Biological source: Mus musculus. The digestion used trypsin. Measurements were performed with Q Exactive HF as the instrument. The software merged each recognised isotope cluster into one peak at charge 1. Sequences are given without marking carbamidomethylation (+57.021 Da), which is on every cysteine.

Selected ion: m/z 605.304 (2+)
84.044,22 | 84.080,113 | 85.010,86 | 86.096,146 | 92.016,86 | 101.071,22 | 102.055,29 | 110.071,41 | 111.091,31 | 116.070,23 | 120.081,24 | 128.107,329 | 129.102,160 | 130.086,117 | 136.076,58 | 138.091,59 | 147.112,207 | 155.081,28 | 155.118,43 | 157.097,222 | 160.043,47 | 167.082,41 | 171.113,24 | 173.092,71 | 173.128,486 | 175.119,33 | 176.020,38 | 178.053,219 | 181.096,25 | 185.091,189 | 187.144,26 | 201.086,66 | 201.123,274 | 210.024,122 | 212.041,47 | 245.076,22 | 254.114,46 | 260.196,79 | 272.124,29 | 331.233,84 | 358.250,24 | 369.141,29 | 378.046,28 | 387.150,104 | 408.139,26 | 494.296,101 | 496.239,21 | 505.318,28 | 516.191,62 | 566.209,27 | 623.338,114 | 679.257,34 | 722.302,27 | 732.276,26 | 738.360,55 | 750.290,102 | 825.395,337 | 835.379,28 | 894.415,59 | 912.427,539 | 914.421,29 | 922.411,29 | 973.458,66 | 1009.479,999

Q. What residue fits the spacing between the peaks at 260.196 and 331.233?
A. A gap of 71.037 fits alanine (A), residue mass 71.037.

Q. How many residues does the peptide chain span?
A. 11 residues long.

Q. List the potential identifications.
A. VTPSSDEYALK (0.99)

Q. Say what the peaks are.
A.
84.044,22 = E-H2O immonium | 84.080,113 = K-NH3 immonium | 85.010,86 = unknown | 86.096,146 = L/I immonium | 92.016,86 = unknown | 101.071,22 = unknown | 102.055,29 = E immonium | 110.071,41 = unknown | 111.091,31 = unknown | 116.070,23 = unknown | 120.081,24 = unknown | 128.107,329 = unknown | 129.102,160 = y1-H2O+ | 130.086,117 = y1-NH3+ | 136.076,58 = Y immonium | 138.091,59 = unknown | 147.112,207 = y1+ | 155.081,28 = unknown | 155.118,43 = unknown | 157.097,222 = internal-PS-CO | 160.043,47 = unknown | 167.082,41 = internal-PS-H2O | 171.113,24 = unknown | 173.092,71 = unknown | 173.128,486 = a2+ | 175.119,33 = unknown | 176.020,38 = unknown | 178.053,219 = unknown | 181.096,25 = unknown | 185.091,189 = internal-PS | 187.144,26 = unknown | 201.086,66 = unknown | 201.123,274 = b2+ | 210.024,122 = unknown | 212.041,47 = unknown | 245.076,22 = internal-DE | 254.114,46 = internal-PSS-H2O | 260.196,79 = y2+ | 272.124,29 = internal-PSS | 331.233,84 = y3+ | 358.250,24 = unknown | 369.141,29 = unknown | 378.046,28 = unknown | 387.150,104 = internal-PSSD | 408.139,26 = internal-DEY | 494.296,101 = y4+ | 496.239,21 = y9-H2O++ | 505.318,28 = unknown | 516.191,62 = internal-PSSDE | 566.209,27 = unknown | 623.338,114 = y5+ | 679.257,34 = internal-PSSDEY | 722.302,27 = unknown | 732.276,26 = unknown | 738.360,55 = y6+ | 750.290,102 = unknown | 825.395,337 = y7+ | 835.379,28 = unknown | 894.415,59 = y8-H2O+ | 912.427,539 = y8+ | 914.421,29 = unknown | 922.411,29 = unknown | 973.458,66 = unknown | 1009.479,999 = y9+

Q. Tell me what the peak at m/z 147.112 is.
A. The identity of the m/z 147.112 peak is y1+: the last residue (K), charge 1+.

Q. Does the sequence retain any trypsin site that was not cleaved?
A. No missed sites.

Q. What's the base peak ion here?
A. You are looking at y9+ at m/z 1009.479, which corresponds to the last 9 residues (PSSDEYALK), charge 1+.

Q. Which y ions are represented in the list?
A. y1, y2, y3, y4, y5, y6, y7, y8 and y9.